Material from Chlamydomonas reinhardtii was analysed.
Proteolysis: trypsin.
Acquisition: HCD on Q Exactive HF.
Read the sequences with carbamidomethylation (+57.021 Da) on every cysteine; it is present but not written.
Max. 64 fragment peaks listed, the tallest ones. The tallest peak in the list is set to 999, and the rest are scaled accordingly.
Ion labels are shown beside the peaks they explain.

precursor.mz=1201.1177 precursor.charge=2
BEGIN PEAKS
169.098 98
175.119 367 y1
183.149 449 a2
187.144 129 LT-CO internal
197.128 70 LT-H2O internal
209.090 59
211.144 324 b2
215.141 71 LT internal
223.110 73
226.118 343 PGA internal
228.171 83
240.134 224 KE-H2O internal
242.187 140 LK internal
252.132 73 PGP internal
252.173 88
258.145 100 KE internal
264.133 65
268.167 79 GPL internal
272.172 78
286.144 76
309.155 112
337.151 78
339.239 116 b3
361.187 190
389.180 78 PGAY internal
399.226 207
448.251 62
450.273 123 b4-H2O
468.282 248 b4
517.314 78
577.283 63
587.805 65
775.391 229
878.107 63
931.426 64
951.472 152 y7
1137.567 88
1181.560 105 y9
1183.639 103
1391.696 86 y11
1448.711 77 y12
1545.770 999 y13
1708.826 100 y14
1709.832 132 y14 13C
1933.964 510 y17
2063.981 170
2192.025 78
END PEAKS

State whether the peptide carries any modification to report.
No, there is none to report.

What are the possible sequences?
PLKEPGAYPGPLTELNFWSER (confident, 99%)